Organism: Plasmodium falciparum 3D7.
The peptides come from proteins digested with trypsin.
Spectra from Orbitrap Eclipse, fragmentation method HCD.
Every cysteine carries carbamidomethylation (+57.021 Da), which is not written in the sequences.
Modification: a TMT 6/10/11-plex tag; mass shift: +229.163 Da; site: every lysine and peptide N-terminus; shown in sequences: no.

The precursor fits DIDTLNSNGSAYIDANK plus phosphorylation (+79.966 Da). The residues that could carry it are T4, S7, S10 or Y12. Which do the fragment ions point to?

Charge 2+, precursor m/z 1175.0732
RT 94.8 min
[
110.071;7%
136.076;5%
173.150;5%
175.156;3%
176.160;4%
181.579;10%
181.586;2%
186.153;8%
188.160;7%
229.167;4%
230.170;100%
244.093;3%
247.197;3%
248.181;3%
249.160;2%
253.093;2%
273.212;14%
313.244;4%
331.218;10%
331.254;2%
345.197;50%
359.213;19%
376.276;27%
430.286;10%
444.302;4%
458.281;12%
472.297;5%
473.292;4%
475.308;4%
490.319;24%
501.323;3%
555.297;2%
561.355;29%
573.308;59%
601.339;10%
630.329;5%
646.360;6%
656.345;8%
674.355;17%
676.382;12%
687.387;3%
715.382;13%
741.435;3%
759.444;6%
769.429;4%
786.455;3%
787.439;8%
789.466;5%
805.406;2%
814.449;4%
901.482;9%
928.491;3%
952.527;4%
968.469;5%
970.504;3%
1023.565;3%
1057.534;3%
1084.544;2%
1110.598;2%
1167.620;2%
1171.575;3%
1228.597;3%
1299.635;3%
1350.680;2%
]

The site of modification is S7; the peptide is DIDTLNS(+79.97)NGSAYIDANK. The fragment evidence, b4 at 674.355, b5 at 787.439 and b6 at 901.482, agrees with S7 but not with T4. y8 at 1110.598 and y9 at 1167.620 will fit S7 but will not fit S10. The fragment evidence, y6 at 952.527, y7 at 1023.565 and y8 at 1110.598, agrees with S7 but not with Y12.

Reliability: 0.99
Peak labels:
* 376.276 = y1
* 490.319 = y2
* 561.355 = y3
* 676.382 = y4
* 789.466 = y5
* 952.527 = y6
* 1023.565 = y7
* 1110.598 = y8
* 1167.620 = y9
* 345.197 = b1
* 458.281 = b2
* 573.308 = b3
* 674.355 = b4
* 787.439 = b5
* 901.482 = b6
* 473.292 = y2-NH3
* 1350.680 = y11-H3PO4
* 555.297 = b3-H2O
* 656.345 = b4-H2O
* 769.429 = b5-H2O
* 970.504 = b7-H3PO4
* 1084.544 = b8-H3PO4
* 1228.597 = b10-H3PO4
* 1299.635 = b11-H3PO4
* 430.286 = a2
* 646.360 = a4
* 759.444 = a5
* 136.076 = immonium Y
* 230.170 = tag ion